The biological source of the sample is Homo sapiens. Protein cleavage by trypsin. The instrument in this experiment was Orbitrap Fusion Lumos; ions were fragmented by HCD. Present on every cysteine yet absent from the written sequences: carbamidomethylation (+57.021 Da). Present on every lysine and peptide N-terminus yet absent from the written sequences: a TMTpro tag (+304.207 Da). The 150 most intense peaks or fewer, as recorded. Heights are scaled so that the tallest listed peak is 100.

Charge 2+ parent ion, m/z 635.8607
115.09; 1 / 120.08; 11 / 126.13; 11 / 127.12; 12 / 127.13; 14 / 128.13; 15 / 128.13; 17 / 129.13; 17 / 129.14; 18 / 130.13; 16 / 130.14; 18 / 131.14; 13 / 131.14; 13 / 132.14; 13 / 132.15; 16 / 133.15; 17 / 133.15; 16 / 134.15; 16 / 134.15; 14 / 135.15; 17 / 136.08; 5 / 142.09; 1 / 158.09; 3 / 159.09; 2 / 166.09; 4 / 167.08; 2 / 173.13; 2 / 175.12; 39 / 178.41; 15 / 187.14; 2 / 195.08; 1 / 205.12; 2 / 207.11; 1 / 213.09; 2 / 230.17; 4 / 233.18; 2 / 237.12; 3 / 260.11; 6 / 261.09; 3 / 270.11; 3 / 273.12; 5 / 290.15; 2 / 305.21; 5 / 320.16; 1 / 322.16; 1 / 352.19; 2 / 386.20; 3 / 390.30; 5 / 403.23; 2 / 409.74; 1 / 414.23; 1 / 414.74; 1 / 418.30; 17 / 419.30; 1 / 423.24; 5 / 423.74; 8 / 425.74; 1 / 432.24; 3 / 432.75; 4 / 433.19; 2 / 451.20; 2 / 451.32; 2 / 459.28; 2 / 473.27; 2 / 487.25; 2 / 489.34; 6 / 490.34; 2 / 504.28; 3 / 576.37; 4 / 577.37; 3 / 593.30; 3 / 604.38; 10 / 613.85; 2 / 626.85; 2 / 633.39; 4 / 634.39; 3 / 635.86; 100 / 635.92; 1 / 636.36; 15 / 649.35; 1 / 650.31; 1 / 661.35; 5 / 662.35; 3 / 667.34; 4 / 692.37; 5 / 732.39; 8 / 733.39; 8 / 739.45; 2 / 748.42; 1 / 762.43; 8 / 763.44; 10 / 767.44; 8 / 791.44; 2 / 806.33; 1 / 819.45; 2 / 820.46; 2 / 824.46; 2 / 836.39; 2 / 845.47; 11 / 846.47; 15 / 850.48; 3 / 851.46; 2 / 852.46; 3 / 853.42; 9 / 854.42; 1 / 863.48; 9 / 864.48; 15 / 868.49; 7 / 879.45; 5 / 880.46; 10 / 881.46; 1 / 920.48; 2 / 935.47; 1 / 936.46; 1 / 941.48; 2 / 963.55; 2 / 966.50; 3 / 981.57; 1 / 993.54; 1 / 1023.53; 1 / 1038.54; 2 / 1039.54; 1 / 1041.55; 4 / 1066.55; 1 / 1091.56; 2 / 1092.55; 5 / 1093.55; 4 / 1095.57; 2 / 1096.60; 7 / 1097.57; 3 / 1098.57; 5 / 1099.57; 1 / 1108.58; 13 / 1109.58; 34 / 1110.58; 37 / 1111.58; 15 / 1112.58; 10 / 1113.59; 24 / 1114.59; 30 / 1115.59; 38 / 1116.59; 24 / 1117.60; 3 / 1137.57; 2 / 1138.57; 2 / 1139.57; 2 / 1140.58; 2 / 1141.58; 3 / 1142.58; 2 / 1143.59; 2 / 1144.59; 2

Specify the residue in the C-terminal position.
The residue is arginine (R).

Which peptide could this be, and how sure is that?
LWYTLDR, 0.99

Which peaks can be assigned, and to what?
y1 at 175.12, y2 at 290.15, y3 at 403.23, y4 at 504.28, y5 at 667.34, y6 at 853.42, b1 at 418.30, b2 at 604.38, b3 at 767.44, b4 at 868.49, b5 at 981.57, b6 at 1096.60, y1-NH3 at 158.09, y2-NH3 at 273.12, y3-NH3 at 386.20, y4-NH3 at 487.25, y5-NH3 at 650.31, y6-NH3 at 836.39, b4-H2O at 850.48, b5-H2O at 963.55, a1 at 390.30, a3 at 739.45, precursor-H2O^2 at 626.85, precursor^2 at 635.86, int. WYT-H2O at 433.19, int. WYT at 451.20, Imm-Y at 136.08, Imm-W at 159.09, cleaved tag at 305.21, reporter ion at 126.13, reporter ion at 127.12, reporter ion at 127.13, reporter ion at 128.13, reporter ion at 128.13, reporter ion at 129.13, reporter ion at 129.14, reporter ion at 130.13, reporter ion at 130.14, reporter ion at 131.14, reporter ion at 131.14, reporter ion at 132.14, reporter ion at 132.15, reporter ion at 133.15, reporter ion at 133.15, reporter ion at 134.15, reporter ion at 134.15, reporter ion at 135.15, b1 M+1 at 419.30, precursor^2 M+1 at 636.36, y6 M+1 at 854.42

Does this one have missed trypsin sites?
None.

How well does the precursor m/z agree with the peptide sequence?
The mass error is +2.1 ppm, as the calculated m/z is 635.8594.

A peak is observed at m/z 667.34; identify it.
That's y5 at m/z 667.34, in other words the last 5 residues (YTLDR), charge 1+.

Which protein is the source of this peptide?
NADH-cytochrome b5 reductase 2 (CYB5R2, Q6BCY4), residues 210 to 216 (shared; other genes: 1).